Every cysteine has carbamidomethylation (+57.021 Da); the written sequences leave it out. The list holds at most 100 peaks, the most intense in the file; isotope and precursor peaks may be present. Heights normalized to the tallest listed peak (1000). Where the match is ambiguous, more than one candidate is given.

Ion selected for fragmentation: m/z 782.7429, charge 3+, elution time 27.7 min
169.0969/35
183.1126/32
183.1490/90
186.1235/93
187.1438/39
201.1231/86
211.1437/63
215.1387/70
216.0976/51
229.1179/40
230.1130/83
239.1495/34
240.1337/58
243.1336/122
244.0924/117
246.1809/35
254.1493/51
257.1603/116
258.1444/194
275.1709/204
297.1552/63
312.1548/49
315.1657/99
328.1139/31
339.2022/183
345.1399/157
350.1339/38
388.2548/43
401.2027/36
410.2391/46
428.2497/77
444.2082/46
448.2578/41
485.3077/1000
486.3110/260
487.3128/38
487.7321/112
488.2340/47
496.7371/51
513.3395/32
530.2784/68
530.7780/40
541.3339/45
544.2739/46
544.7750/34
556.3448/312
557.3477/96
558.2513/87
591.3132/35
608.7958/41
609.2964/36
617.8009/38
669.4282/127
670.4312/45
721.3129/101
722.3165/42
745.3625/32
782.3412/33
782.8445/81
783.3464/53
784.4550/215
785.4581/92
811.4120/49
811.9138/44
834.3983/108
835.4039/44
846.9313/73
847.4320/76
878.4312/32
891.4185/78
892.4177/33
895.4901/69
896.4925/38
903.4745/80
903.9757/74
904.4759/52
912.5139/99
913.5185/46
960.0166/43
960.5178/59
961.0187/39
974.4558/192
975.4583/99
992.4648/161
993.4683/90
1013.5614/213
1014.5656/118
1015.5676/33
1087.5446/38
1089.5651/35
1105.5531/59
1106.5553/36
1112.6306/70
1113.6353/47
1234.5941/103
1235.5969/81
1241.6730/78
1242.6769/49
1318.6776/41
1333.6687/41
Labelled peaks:
- y2, 275.1709
- y3, 388.2548
- y4, 485.3077
- y5, 556.3448
- y6, 669.4282
- y7, 784.4550
- y8, 912.5139
- y9, 1013.5614
- y10, 1112.6306
- y11, 1241.6730
- b2, 244.0924
- b5, 558.2513
- b6, 721.3129
- b7, 834.3983
- b8, 891.4185
- b9, 992.4648
- b9++, 496.7371
- b10, 1105.5531
- b11, 1234.5941
- b11++, 617.8009
- b12, 1333.6687
- y2-H2O, 257.1603
- y2-NH3, 258.1444
- y8-NH3, 895.4901
- b9-H2O, 974.4558
- b9-H2O++, 487.7321
- b10-H2O, 1087.5446
- b10-H2O++, 544.2739
- b11-H2O++, 608.7958
- a2, 216.0976
- internal AP, 169.0969
- internal VT-H2O, 183.1126
- internal PI-CO, 183.1490
- internal KG, 186.1235
- internal TI-CO, 187.1438
- internal VT, 201.1231
- internal PI, 211.1437
- internal TI, 215.1387
- internal EV, 229.1179
- internal TQ, 230.1130
- internal IE, 243.1336
- internal EKG-H2O, 297.1552
- internal EKG, 315.1657
- internal PIQ, 339.2022
- internal TQD, 345.1399
- internal GEY, 350.1339
- internal GTIE, 401.2027
- internal APIQ, 410.2391
- internal EKGE, 444.2082
- y4 M+1, 486.3110
- y4 M+2, 487.3128
- b9-H2O++ M+1, 488.2340
- b10-H2O++ M+1, 544.7750
- y5 M+1, 557.3477
- b11-H2O++ M+1, 609.2964
- y6 M+1, 670.4312
- b6 M+1, 722.3165
- y7 M+1, 785.4581
- b7 M+1, 835.4039
- b8 M+1, 892.4177
- y8-NH3 M+1, 896.4925
- y8 M+1, 913.5185
- b9-H2O M+1, 975.4583
- b9 M+1, 993.4683
- y9 M+1, 1014.5656
- y9 M+2, 1015.5676
- b10 M+1, 1106.5553
- y10 M+1, 1113.6353
- b11 M+1, 1235.5969
- y11 M+1, 1242.6769
Suggested sequence: NEKGEYLGTIEVTQDIAPIQK, 99%
Chemical formula: C103H168N26O36 | Precursor mass error: -2.0 ppm | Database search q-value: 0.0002 | Neutral mass: 2345.207 Da

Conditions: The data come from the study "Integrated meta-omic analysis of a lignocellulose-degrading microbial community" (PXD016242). Experimental condition: organism: SEM1b microbial consortium (Ruminiclostridium thermocellum, Coprothermobacter proteolyticus, Methanothermobacter thermautotrophicus and others); material: cells from culture; medium: spruce cellulose medium; time: 13 h. Proteins were cut into peptides with trypsin. Run on Q Exactive, fragmented with HCD.